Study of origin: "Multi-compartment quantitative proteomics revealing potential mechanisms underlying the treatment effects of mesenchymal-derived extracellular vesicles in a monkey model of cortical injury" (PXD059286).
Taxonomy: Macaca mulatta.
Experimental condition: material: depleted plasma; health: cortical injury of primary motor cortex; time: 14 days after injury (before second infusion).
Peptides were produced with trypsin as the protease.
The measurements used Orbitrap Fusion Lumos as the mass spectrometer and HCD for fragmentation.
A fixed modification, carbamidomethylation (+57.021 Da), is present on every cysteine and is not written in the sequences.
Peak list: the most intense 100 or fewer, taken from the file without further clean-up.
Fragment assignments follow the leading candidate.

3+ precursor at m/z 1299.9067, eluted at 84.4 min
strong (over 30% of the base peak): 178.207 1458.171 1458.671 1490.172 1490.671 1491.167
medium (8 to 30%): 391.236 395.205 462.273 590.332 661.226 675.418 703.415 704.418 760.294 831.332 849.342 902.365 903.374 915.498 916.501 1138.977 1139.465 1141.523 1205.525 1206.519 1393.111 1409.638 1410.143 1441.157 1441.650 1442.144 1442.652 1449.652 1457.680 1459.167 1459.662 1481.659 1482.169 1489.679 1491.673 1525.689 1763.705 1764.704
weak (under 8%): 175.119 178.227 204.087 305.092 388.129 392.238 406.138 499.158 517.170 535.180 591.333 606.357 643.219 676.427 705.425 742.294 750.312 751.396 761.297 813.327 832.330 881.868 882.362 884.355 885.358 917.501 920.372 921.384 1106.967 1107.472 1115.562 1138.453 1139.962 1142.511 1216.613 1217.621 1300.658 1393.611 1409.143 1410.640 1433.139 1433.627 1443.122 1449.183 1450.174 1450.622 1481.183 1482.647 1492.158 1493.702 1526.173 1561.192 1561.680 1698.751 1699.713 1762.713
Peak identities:
175.119,y1
305.092,b3
388.129,b4-H2O
391.236,int(PPPV)
392.238,int(PPPV)+i
395.205,y3
406.138,b4
462.273,int(PPPVA)
517.170,b5-H2O
535.180,b5
590.332,int(PPPVAQ)
591.333,int(PPPVAQ)+i
661.226,b7-H2O
751.396,y7
760.294,b8-H2O
761.297,b8-H2O+i
831.332,b9-H2O
832.330,b9-H2O+i
849.342,b9
881.868,y15²⁺
882.362,y15²⁺+i
902.365,b10-H2O
903.374,b10-H2O+i
920.372,b10
1138.453,y20²⁺
1141.523,y10-CH4SO
1205.525,y10
1206.519,y10+i
1409.143,y26-CH4SO²⁺
1441.157,y26²⁺
1441.650,y26²⁺+i
1442.144,y26²⁺+2i
1442.652,y26²⁺+3i
1457.680,y27-CH4SO²⁺
1458.171,y27-CH4SO²⁺+i
1458.671,y27-CH4SO²⁺+2i
1459.167,y27-CH4SO²⁺+3i
1481.183,y27-NH3²⁺
1489.679,y27²⁺
1762.713,y15
1763.705,y15+i
1764.704,y15+2i
Potential peptides: {"CSGTEGSVAAPPPVAQLPDAETPSEEDCM(ox)FGNGKGYR": "probable, 90%"}
Theoretical neutral mass: 3896.6928 Da | Precursor mass error: +1.4 ppm | Bonds covered: 12 of 36